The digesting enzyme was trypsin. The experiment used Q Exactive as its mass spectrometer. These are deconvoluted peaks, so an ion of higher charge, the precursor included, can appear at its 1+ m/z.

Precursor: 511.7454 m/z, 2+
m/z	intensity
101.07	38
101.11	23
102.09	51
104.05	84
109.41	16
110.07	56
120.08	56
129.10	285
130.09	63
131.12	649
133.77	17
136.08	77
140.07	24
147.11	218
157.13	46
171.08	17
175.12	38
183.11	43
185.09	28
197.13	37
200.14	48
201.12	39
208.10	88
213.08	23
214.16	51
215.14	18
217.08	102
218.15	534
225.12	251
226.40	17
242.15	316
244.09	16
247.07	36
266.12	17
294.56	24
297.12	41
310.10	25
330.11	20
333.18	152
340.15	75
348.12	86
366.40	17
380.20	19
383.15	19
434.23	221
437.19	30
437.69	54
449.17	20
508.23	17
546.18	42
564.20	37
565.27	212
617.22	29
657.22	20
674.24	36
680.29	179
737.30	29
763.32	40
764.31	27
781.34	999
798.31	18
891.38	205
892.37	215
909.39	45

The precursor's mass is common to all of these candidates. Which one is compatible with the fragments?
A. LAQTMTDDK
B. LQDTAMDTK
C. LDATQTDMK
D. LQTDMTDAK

The answer is D.

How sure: very high
Marked peaks: y1 = 147.11 | y2 = 218.15 | y3 = 333.18 | y4 = 434.23 | y5 = 565.27 | y6 = 680.29 | y7 = 781.34 | y8 = 909.39 | b2 = 242.15 | y1-H2O = 129.10 | y1-NH3 = 130.09 | y2-H2O = 200.14 | y2-NH3 = 201.12 | y7-H2O = 763.32 | y7-NH3 = 764.31 | y8-H2O = 891.38 | y8-NH3 = 892.37 | b2-NH3 = 225.12 | a2 = 214.16 | internal-TD = 217.08 | internal-DM = 247.07 | internal-TDM-H2O = 330.11 | internal-TDM = 348.12 | imm(Q) = 101.07 | imm(K) = 101.11 | imm(M) = 104.05